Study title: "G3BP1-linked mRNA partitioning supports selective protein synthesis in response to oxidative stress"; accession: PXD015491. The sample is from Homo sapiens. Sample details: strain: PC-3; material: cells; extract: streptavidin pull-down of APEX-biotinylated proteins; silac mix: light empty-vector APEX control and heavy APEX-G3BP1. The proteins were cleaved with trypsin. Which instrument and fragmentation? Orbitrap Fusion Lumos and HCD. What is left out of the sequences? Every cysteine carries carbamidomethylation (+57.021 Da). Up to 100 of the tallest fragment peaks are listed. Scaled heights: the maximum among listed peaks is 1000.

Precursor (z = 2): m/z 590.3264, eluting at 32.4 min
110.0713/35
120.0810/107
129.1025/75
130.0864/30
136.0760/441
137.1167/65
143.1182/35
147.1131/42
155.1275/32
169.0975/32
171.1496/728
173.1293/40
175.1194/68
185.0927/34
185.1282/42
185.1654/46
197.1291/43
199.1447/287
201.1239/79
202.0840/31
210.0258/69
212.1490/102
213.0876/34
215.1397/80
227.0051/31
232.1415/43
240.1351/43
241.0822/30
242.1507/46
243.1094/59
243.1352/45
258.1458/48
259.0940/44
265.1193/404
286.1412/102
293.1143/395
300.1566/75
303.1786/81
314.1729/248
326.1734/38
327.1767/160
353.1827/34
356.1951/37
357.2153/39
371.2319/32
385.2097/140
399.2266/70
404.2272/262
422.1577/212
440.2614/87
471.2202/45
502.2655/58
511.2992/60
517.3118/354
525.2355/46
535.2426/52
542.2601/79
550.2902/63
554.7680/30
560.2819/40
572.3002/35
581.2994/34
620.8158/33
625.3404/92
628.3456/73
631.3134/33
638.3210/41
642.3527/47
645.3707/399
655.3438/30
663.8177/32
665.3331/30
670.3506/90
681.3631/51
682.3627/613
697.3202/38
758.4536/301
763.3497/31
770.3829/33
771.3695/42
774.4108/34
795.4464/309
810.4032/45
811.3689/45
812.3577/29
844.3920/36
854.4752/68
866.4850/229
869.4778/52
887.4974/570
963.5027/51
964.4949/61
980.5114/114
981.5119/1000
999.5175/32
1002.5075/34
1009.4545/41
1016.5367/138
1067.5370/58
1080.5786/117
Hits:
* VVDALGNAIDGK(+8), almost certain
Modified residues: a heavy SILAC label on K12 | Formula: C44[13C]6H86N12[15N]2O18 | Bonds covered: 11 of 11 | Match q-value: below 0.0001 | Organism: Homo sapiens | Stretches of unproven order: none
Fragment assignments: 137.12 -> y(1)-18, 155.13 -> y(1), 171.15 -> a(2), 199.14 -> b(2), 212.15 -> y(2), 242.15 -> ALG internal, 243.11 -> GNA internal, 286.14 -> VDA internal, 300.16 -> DAL internal, 314.17 -> b(3), 327.18 -> y(3), 356.20 -> ALGN internal, 357.22 -> a(4), 385.21 -> b(4), 399.23 -> VDAL internal, 440.26 -> y(4), 511.30 -> y(5), 625.34 -> y(6), 665.33 -> y(7)-17, 682.36 -> y(7), 795.45 -> y(8), 866.49 -> y(9), 963.50 -> y(10)-18, 981.51 -> y(10), 1080.58 -> y(11)